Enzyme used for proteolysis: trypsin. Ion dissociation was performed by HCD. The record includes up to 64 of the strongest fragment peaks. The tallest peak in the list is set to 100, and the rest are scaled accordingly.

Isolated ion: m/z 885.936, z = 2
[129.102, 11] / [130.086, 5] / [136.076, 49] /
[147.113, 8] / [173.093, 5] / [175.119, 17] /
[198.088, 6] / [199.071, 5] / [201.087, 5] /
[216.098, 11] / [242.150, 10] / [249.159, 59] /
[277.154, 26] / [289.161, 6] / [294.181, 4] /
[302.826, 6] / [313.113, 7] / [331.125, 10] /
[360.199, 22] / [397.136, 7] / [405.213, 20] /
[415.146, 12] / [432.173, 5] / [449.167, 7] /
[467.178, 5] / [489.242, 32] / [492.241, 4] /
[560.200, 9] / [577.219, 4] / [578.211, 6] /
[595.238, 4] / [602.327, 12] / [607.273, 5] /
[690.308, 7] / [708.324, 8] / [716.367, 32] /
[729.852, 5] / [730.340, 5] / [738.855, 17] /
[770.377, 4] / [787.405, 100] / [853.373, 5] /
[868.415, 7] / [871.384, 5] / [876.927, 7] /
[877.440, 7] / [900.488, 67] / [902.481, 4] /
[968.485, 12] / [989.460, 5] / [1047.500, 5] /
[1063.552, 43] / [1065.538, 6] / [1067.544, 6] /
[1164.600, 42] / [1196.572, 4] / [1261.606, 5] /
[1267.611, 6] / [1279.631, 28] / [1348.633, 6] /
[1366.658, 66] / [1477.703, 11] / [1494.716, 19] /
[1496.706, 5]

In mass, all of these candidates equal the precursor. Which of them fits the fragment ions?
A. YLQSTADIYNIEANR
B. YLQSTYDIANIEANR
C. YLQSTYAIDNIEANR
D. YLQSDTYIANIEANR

Choice D, YLQSDTYIANIEANR.

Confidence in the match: very strong, 99%
Ion assignments: 136.076 Y immonium, 173.093 EA-CO internal, 175.119 y1, 198.088 QS-H2O internal, 201.087 EA internal, 216.098 QS internal, 242.150 LQ internal, 249.159 a2, 277.154 b2, 289.161 y2, 313.113 QSD-H2O internal, 331.125 QSD internal, 360.199 y3, 405.213 b3, 432.173 QSDT internal, 467.178 SDTY internal, 489.242 y4, 492.241 b4, 602.327 y5, 607.273 b5, 690.308 b6-H2O, 708.324 b6, 716.367 y6, 738.855 y13-H2O++, 770.377 y7-NH3, 787.405 y7, 853.373 b7-H2O, 871.384 b7, 876.927 prec-H2O++, 900.488 y8, 1063.552 y9, 1164.600 y10, 1261.606 y11-H2O, 1279.631 y11, 1366.658 y12, 1477.703 y13-NH3, 1494.716 y13